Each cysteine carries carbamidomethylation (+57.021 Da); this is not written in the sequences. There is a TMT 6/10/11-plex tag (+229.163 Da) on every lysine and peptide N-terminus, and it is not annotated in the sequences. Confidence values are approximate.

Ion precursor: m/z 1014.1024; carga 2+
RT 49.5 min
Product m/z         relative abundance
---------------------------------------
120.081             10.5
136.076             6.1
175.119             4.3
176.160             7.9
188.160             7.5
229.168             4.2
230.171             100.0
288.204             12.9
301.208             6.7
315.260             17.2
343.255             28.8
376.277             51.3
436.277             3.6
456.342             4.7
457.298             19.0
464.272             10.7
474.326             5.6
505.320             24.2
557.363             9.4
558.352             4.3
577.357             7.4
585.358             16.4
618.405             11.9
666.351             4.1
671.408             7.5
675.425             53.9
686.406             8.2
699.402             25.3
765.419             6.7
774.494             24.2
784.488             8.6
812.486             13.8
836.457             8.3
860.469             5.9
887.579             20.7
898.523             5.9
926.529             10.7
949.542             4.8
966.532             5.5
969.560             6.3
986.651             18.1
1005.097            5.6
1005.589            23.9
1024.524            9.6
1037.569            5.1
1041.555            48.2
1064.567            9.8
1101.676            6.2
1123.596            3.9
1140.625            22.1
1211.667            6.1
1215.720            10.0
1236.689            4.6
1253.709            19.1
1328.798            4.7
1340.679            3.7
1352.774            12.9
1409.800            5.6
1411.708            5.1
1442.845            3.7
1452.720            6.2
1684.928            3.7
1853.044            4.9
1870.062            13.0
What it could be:
1) LNQNLNDVLVGLEK - very high, 99%
Modifications: only the fixed ones; Elemental formula: C84[13C]8H157N21[15N]2O27; Error: +3.7 ppm; Share of listed intensity explained: 75%; Bonds covered: 13 of 13; Protein: Myc box-dependent-interacting protein 1 (BIN1, O00499); Position in protein: 259-272; Neutral mass: 2026.190 Da; Order taken from the database: none
Peak annotations: [(230.17, "cleaved tag"), (315.26, "a1"), (343.26, "b1"), (376.28, "y1"), (457.30, "b2"), (505.32, "y2"), (557.36, "a3"), (585.36, "b3"), (618.41, "y3"), (671.41, "a4"), (675.43, "y4"), (699.40, "b4"), (774.49, "y5"), (784.49, "a5"), (812.49, "b5"), (887.58, "y6"), (926.53, "b6"), (986.65, "y7"), (1005.10, "p-H2O++"), (1005.59, "p-NH3++"), (1024.52, "b7-NH3"), (1041.56, "b7"), (1101.68, "y8"), (1123.60, "b8-NH3"), (1140.63, "b8"), (1215.72, "y9"), (1236.69, "b9-NH3"), (1253.71, "b9"), (1328.80, "y10"), (1352.77, "b10"), (1409.80, "b11"), (1442.85, "y11")]

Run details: The sample material stems from Homo sapiens. Recorded for this sample: run type: fraction series; material: synovial tissue; mixed groups: rheumatoid arthritis pools and osteoarthritis pools; extract: high pH reversed-phase peptide fraction. Digestion: trypsin. Instrument: Q Exactive (fragmentation by HCD).